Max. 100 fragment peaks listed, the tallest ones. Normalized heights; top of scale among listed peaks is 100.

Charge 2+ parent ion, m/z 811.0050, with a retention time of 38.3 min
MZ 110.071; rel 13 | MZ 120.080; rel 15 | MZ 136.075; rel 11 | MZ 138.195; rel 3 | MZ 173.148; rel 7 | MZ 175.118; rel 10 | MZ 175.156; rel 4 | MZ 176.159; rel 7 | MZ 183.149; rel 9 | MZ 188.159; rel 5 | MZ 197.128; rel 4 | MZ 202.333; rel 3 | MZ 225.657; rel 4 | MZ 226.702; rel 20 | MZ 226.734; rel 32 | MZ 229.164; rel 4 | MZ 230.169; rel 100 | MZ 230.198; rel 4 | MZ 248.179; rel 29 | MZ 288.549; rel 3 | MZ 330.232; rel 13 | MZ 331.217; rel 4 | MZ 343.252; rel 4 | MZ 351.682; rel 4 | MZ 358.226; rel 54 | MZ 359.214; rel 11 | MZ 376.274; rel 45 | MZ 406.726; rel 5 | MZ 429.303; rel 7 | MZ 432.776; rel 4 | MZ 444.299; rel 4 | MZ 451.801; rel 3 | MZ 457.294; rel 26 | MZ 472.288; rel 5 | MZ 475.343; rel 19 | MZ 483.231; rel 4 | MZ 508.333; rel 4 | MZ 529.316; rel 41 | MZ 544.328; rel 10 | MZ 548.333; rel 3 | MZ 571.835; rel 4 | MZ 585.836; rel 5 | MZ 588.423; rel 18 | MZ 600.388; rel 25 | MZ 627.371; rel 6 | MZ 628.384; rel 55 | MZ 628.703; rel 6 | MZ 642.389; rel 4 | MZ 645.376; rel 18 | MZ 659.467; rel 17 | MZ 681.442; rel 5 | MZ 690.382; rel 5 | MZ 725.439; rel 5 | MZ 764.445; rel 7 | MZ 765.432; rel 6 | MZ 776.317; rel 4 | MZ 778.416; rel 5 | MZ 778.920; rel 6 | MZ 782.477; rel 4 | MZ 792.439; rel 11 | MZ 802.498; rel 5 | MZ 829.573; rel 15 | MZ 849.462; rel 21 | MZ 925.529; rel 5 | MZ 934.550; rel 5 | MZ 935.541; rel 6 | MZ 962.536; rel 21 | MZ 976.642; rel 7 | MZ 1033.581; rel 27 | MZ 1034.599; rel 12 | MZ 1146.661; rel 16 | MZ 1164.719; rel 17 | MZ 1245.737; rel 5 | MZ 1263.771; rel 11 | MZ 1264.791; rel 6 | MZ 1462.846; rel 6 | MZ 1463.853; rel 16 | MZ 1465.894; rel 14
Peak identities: 376.274 y(1), 475.343 y(2), 588.423 y(3), 659.467 y(4), 829.573 y(6), 976.642 y(7), 1164.719 y(9), 1263.771 y(10), 358.226 b(1), 457.294 b(2), 544.328 b(3), 645.376 b(4), 792.439 b(5), 849.462 b(6), 962.536 b(7), 1033.581 b(8), 1146.661 b(9), 1245.737 b(10), 627.371 b(4)-H2O, 330.232 a(1), 429.303 a(2), 764.445 a(5), 934.550 a(7), 802.498 precursor-NH3++, 120.080 imm(F), 230.169 whole tag, 1034.599 b(8) iso1, 1264.791 y(10) iso1
First choice: [TMT6plex]-QVSTFGLALVK[TMT6plex]
Certainty: 0.99
PTMs: a TMT 6/10/11-plex tag on the N-terminus and a TMT 6/10/11-plex tag on K11 | Formula: C70[13C]8H131N15[15N]2O19 | Theoretical neutral mass: 1620.0016 Da | Mass error: -3.8 ppm | Backbone bonds with an ion: 10 of 10 | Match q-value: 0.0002 | Neutral mass: 1619.995 Da | Residues the ladder does not order: none

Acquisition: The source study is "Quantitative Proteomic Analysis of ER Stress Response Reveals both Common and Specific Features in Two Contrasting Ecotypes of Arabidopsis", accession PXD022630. Biological source: Arabidopsis thaliana. Sample conditions: material: whole seedlings. The digesting enzyme was trypsin. MS instrument: Q Exactive | fragmentation: HCD.